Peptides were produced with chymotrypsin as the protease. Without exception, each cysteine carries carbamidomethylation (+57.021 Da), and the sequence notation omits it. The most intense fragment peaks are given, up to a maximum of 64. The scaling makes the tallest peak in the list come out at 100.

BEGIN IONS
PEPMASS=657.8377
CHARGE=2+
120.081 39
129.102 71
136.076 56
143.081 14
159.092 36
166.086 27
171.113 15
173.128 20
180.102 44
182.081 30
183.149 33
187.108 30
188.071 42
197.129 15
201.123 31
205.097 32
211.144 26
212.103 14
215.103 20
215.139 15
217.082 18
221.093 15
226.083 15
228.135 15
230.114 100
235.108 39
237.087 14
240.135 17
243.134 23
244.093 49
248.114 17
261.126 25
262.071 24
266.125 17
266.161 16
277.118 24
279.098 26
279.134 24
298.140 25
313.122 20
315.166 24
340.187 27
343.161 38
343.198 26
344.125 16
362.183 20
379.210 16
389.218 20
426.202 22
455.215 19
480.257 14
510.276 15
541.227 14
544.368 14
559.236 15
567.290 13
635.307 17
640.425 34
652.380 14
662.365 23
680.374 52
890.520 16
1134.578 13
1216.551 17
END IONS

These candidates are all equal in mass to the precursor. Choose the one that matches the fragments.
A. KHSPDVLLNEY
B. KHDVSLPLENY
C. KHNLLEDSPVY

B. The matched b and y ions number 5 for A, 9 for B and 3 for C.

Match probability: 0.99
Matched peaks:
mz,ion
182.081,y1
635.307,y5
266.161,b2
480.257,b4
567.290,b5
680.374,b6
389.218,b7++
890.520,b8
510.276,b9++
279.098,y2-NH3
662.365,b6-H2O
652.380,a6
136.076,Y immonium